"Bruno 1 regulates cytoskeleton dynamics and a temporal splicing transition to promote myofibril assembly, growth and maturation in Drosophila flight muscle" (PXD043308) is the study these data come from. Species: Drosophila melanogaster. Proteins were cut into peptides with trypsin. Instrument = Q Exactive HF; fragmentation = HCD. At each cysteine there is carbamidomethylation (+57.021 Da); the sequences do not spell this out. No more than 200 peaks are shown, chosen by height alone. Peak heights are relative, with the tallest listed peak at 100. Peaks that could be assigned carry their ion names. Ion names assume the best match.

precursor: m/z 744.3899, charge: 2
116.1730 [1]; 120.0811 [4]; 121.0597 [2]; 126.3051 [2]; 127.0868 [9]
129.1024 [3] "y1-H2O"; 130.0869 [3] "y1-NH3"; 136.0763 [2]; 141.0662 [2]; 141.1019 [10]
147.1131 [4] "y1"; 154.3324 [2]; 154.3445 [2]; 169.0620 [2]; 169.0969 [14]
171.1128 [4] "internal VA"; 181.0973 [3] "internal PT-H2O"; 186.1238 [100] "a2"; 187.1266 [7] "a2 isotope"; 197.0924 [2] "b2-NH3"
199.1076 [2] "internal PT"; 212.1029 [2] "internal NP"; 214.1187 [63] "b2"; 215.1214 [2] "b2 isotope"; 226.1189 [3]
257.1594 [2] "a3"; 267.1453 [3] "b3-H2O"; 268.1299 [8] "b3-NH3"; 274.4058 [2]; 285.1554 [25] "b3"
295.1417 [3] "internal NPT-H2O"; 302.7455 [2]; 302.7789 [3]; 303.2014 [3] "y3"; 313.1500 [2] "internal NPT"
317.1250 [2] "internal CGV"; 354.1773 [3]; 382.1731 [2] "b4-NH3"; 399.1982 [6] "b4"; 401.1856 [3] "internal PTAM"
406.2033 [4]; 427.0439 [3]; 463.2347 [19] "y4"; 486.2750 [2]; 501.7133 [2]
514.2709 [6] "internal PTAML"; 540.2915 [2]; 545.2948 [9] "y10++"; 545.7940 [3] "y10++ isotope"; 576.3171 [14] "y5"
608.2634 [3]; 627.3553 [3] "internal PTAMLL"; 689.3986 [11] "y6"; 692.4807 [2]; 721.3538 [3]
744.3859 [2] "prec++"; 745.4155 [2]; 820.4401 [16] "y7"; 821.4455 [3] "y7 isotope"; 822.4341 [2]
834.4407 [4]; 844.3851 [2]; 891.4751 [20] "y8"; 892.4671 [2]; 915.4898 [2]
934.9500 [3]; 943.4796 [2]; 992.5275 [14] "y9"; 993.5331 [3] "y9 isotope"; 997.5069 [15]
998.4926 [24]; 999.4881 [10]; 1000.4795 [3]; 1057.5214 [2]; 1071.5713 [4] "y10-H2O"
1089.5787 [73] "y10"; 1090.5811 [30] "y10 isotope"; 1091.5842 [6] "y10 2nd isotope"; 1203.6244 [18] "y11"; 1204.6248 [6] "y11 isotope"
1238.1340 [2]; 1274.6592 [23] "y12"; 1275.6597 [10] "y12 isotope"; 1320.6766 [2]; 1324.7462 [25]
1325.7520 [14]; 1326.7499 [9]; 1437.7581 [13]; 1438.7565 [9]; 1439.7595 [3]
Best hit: NVANPTAMLLCGVK
Certainty: 0.99
PTMs: only the fixed ones | Molecular formula: C63H110N18O19S2 | Error: +1.1 ppm | Matched intensity: 70% | Cleavages seen: 11 of 13 | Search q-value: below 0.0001 | Protein: Isocitric dehydrogenase subunit beta (Idh3b, Q9VD58) | Species: Drosophila melanogaster | Precursor neutral mass: 1486.765 Da | Order taken from the database: N1-V2, G12-V13